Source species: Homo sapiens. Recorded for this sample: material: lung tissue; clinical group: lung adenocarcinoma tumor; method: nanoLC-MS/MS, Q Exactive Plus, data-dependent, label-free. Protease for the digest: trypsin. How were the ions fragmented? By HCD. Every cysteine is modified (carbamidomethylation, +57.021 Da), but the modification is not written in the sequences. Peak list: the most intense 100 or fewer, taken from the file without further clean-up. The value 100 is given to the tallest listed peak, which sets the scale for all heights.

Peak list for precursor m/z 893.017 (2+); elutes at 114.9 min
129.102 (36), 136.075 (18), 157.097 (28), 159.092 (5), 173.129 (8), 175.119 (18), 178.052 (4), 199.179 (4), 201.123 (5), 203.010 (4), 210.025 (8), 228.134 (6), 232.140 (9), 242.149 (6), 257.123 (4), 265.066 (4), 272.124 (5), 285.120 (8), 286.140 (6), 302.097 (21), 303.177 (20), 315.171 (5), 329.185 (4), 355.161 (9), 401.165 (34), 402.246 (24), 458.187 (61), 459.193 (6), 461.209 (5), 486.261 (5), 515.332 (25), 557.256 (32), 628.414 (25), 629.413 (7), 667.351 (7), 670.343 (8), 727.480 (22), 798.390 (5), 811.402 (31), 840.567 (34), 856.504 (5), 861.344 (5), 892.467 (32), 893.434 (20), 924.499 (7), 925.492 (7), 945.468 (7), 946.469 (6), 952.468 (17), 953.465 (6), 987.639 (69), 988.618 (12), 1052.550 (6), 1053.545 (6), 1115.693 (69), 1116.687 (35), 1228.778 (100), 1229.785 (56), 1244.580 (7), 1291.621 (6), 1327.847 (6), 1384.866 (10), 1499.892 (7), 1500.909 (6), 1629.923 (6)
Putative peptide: [Carbamyl]-IEDGVLQFLVLLVAGR [very high, 99%]
Modified residues: carbamylation on the N-terminus | Molecular formula: C82H137N21O23 | Theoretical neutral mass: 1784.0196 Da | Intensity explained: 70% | Protein match: Collagen alpha-3(VI) chain (COL6A3, P12111) | Measured neutral mass: 1784.019 Da | Order taken from the database: none
Identified fragments:
  175.119 y1
  232.140 y2
  303.177 y3
  402.246 y4
  515.332 y5
  628.414 y6
  727.480 y7
  840.567 y8
  987.639 y9
  1115.693 y10
  1228.778 y11
  1327.847 y12
  1384.866 y13
  1499.892 y14
  157.097 b1
  286.140 b2
  401.165 b3
  458.187 b4
  557.256 b5
  670.343 b6
  798.390 b7
  945.468 b8
  129.102 a1
  228.134 int(VAG)
  242.149 int(LQ)
  272.124 int(DGV)
  302.097 int(EDG)
  459.193 b4 13C
  629.413 y6 13C
  946.469 b8 13C
  1229.785 y11 13C